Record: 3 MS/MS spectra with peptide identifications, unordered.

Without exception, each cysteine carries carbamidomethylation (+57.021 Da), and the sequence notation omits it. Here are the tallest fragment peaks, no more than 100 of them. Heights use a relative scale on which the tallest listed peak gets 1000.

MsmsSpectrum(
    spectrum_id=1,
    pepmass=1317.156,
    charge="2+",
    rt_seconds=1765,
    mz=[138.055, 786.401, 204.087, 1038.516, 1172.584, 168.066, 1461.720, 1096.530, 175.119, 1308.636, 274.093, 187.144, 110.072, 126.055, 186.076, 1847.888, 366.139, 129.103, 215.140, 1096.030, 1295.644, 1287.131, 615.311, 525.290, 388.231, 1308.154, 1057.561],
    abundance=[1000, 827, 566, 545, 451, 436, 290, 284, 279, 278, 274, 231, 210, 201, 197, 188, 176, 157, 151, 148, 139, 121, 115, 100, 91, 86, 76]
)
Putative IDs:
1. TILDDLRTEDQFSVVDFNHNVR, strong
PTMs: none | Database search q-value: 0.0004 | Organism: Equus caballus | Measured neutral mass: 2632.297 Da
Peak identities: 786.401 = y6 | 1038.516 = y17^2 | 1172.584 = b10 | 1461.720 = y12 | 1096.530 = y18^2 M+1 | 175.119 = y1 | 1308.636 = p-NH3^2 | 187.144 = a2 | 110.072 = imm. H | 1847.888 = b16 | 215.140 = b2 | 1096.030 = y18^2 | 525.290 = y4 | 388.231 = y3 | 1308.154 = p-H2O^2 | 1057.561 = b9

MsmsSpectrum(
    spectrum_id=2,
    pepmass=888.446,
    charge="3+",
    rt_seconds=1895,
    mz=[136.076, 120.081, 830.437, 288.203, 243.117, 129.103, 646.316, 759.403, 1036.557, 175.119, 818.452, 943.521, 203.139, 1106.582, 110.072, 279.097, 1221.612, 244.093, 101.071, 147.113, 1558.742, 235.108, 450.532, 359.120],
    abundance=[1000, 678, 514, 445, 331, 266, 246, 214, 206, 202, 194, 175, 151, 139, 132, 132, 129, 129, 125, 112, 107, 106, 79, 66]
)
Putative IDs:
1. LLRGYSQFAYDGADYIALNEDLR, strong
PTMs: none | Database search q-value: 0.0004 | Measured neutral mass: 2662.316 Da
Peak identities: 136.076 = imm. Y | 120.081 = imm. F | 830.437 = y7 | 288.203 = y2 | 646.316 = y5 | 759.403 = y6 | 1036.557 = b9 | 175.119 = y1 | 818.452 = b7 | 943.521 = y8 | 1106.582 = y9 | 279.097 = int(YD) | 1221.612 = y10 | 244.093 = int(NE) | 101.071 = imm. Q | 235.108 = int(AY) | 359.120 = int(NED)

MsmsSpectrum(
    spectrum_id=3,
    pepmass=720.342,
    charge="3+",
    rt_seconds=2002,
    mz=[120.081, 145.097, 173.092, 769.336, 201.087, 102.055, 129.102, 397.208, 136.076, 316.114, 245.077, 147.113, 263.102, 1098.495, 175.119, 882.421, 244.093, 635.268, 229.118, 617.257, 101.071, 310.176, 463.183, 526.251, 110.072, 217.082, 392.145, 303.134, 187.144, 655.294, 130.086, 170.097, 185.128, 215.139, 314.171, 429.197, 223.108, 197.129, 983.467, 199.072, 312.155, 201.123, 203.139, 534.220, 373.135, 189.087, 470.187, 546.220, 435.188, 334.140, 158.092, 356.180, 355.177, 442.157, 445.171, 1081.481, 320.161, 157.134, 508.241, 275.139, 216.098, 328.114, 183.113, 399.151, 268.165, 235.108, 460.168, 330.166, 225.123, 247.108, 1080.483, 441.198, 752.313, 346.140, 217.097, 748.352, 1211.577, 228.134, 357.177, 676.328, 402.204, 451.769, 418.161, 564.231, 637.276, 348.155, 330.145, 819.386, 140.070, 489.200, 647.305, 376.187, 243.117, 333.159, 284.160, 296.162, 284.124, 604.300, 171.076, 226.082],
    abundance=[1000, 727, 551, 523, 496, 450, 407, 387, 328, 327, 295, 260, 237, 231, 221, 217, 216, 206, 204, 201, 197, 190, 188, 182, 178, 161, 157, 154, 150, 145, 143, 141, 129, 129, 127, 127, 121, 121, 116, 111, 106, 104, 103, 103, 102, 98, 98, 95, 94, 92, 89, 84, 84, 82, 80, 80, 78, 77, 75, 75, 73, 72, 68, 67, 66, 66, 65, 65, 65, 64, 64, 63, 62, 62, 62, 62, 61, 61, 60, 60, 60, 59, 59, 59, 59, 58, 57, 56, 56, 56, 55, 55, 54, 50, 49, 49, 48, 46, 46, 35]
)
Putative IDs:
1. TAFDEAIAELDTLNEESYK, very strong
PTMs: none | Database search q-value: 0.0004 | Organism: Equus caballus | Measured neutral mass: 2158.004 Da
Peak identities: 120.081 = imm. F | 145.097 = a2 | 173.092 = b2 | 769.336 = y6 | 201.087 = int(EA) | 102.055 = imm. E | 129.102 = y1-H2O | 397.208 = y3 | 136.076 = imm. Y | 316.114 = int(DEA) | 245.077 = int(DE) | 147.113 = y1 | 263.102 = int(FD) | 1098.495 = y9 | 882.421 = y7 | 244.093 = int(NE) | 635.268 = b6 | 229.118 = int(LD) | 617.257 = b6-H2O | 310.176 = y2 | 463.183 = int(AFDE) | 526.251 = y4 | 217.082 = int(DT) | 392.145 = int(FDE) | 187.144 = int(TL-CO) | 655.294 = y5 | 130.086 = y1-NH3 | 185.128 = int(AI) | 215.139 = int(TL) | 314.171 = int(EAI) | 429.197 = int(DEAI) | 197.129 = int(TL-H2O) | 983.467 = y8 | 199.072 = int(DT-H2O) | 312.155 = int(LDT-H2O) | 201.123 = int(LD-CO) | 373.135 = int(NEE) | 189.087 = int(DT-CO) | 546.220 = b5-H2O | 435.188 = b4 | 334.140 = int(AFD) | 1081.481 = y9-H2O M+1 | 320.161 = b3 | 157.134 = int(AI-CO) | 508.241 = y4-H2O | 216.098 = int(NE-CO) | 235.108 = int(FD-CO) | 460.168 = int(NEES) | 330.166 = int(LDT) | 1080.483 = y9-H2O | 752.313 = y6-NH3 | 748.352 = b7 | 1211.577 = y10 | 228.134 = int(LN) | 357.177 = int(LNE) | 564.231 = b5 | 819.386 = b8 | 296.162 = int(EAI-H2O) | 226.082 = int(NE-H2O)

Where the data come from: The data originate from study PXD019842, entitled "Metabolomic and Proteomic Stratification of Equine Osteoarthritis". Sample: Equus caballus. Synovial fluid treated with hyaluronidase and filtered; native or ProteoMiner-depleted; trypsin (plus Lys-C for depleted) digestion; nanoLC Q Exactive, 60, 90 or 120 min gradients. Digestion was done with trypsin. MS/MS acquired on Q Exactive.